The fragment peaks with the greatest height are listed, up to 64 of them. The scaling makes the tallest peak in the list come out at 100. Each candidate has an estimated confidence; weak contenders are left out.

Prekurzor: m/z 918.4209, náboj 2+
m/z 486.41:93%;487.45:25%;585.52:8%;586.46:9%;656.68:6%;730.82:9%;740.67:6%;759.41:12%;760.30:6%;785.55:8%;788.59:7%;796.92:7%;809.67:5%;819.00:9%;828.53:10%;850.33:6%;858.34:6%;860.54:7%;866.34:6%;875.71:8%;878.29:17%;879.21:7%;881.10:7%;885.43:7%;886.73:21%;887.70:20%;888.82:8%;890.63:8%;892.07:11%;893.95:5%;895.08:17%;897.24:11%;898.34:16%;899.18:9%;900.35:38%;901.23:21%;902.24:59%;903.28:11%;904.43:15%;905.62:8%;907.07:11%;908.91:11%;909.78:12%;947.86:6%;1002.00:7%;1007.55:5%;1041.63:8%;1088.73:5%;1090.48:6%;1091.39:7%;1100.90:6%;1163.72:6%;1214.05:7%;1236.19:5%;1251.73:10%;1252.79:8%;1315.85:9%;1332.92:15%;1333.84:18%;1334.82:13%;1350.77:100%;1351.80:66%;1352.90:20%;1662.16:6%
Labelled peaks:
mz,ion
486.41,y4
585.52,y5
656.68,y6
785.55,y7
1088.73,y10
1251.73,b11
1350.77,b12
904.43,b8-H2O
1163.72,b10-NH3
909.78,precursor-H2O++
905.62,b8-H2O 13C
1252.79,b11 13C
1351.80,b12 13C
Proposed sequence: DELENM(ox)SSEEAVPLTR
How sure: very high, 99%
Modified residues: oxidation on M6; Mass error: +1.0 ppm; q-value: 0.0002; Residues whose order the peaks leave open: D1-M6, S7-E9, P13-R16

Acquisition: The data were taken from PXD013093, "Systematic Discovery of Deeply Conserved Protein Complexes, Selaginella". The sample was sourced from Selaginella moellendorffii. Experimental condition: run type: fraction series; material: green tissue; extract: native protein extract, size exclusion chromatography; fraction: SEC fraction 12. Enzymatic digestion was performed using trypsin. The peptides were measured on Orbitrap Fusion Lumos. Fragment tolerance: 0.5 m/z.